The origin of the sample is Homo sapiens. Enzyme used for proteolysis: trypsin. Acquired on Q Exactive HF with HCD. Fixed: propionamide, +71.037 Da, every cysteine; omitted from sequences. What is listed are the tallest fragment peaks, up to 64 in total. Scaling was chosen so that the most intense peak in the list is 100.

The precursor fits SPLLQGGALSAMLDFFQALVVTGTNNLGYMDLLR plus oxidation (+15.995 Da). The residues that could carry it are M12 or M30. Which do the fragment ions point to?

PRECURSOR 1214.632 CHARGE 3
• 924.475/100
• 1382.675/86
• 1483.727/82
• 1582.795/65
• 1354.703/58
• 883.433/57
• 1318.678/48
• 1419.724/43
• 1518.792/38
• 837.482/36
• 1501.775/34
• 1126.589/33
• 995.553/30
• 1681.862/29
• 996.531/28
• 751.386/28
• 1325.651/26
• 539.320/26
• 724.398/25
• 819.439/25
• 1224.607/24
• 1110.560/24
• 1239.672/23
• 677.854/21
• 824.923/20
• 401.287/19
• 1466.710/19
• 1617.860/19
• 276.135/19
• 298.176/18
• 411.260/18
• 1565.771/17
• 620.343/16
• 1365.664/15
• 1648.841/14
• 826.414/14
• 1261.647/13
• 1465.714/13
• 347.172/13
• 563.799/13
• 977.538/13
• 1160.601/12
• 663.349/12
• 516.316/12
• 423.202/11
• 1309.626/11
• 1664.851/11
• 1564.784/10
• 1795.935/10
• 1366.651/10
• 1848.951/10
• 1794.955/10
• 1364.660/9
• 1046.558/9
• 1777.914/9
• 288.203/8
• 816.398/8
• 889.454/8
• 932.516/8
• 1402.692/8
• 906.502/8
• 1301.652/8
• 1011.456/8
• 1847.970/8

y_12 at 1382.675, y_13 at 1483.727 and y_14 at 1582.795 will fit M30 but will not fit M12. It sits on M30: SPLLQGGALSAMLDFFQALVVTGTNNLGYM[Oxidation]DLLR.

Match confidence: 0.99
Fragment assignments:
276.135,int(FQ)
288.203,y_2
298.176,b_3
347.172,int(FQA)
401.287,y_3
411.260,b_4
423.202,int(FFQ)
516.316,y_4
539.320,b_5
663.349,y_5
724.398,b_8
819.439,y_7-CH4SO
826.414,y_6
837.482,b_9
883.433,y_7
889.454,y_16-NH3^2+
906.502,b_10-H2O
932.516,y_8-CH4SO
977.538,b_11-H2O
995.553,b_11
1046.558,y_9-CH4SO
1110.560,y_9
1126.589,b_12
1160.601,y_10-CH4SO
1224.607,y_10
1239.672,b_13
1261.647,y_11-CH4SO
1318.678,y_12-CH4SO
1325.651,y_11
1354.703,b_14
1364.660,y_12-H2O
1365.664,y_12-H2O M+1
1382.675,y_12
1419.724,y_13-CH4SO
1465.714,y_13-H2O
1466.710,y_13-NH3
1483.727,y_13
1501.775,b_15
1518.792,y_14-CH4SO
1564.784,y_14-H2O
1565.771,y_14-NH3
1582.795,y_14
1617.860,y_15-CH4SO
1648.841,b_16
1681.862,y_15
1777.914,y_33^2+
1794.955,y_16
1848.951,y_17-NH3